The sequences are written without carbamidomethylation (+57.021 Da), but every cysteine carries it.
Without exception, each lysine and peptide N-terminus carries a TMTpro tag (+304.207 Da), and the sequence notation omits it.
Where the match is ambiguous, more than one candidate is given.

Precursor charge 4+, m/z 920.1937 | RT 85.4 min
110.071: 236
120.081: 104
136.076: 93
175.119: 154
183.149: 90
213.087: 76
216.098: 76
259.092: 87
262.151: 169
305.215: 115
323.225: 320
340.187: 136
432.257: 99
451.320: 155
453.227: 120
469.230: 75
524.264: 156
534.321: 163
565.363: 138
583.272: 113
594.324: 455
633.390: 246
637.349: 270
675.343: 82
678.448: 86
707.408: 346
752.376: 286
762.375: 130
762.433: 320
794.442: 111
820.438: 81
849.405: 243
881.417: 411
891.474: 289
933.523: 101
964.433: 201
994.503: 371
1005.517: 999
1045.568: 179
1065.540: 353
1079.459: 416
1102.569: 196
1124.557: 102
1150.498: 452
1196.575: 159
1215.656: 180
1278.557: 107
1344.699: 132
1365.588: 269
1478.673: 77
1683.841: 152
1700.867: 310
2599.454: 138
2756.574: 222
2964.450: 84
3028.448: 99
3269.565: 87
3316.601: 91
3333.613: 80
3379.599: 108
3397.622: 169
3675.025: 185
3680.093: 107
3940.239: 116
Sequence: TQVEENPLEENILAGEELSQADDSSNEAVSR
Reliability: very high, 99%
PTMs: only the fixed ones; Error: -1.5 ppm; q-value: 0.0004; From protein: Ankyrin repeat and IBR domain-containing protein 1 (Ankib1, D4A731); Organism: Rattus norvegicus; Residues the ladder does not order: T1-Q2, E10-I12, L13-E17, N26-E27, A28-V29
Fragment ions:
175.12 → y1
262.15 → y2
432.26 → y4
675.34 → y6
762.38 → y7
849.41 → y8
964.43 → y9
1079.46 → y10
1150.50 → y11
1278.56 → y12
1365.59 → y13
1478.67 → y14
534.32 → b2
633.39 → b3
762.43 → b4
891.47 → b5
1005.52 → b6
1102.57 → b7
1215.66 → b8
1344.70 → b9
1700.87 → b12
1683.84 → b12-17
216.10 → internal SQ
259.09 → internal EE
340.19 → internal PLE
469.23 → internal PLEE
583.27 → internal PLEEN
305.22 → whole tag

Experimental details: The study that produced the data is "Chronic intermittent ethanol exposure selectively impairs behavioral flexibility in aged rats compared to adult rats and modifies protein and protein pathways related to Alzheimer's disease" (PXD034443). The sample was obtained from Rattus norvegicus. Sample conditions: material: hippocampus; time: aged (70 weeks old at start); tmt mix: ethanol gavage and water gavage rats; fraction: 24. Protein digestion was performed with trypsin. For these measurements the instrument was Q Exactive HF.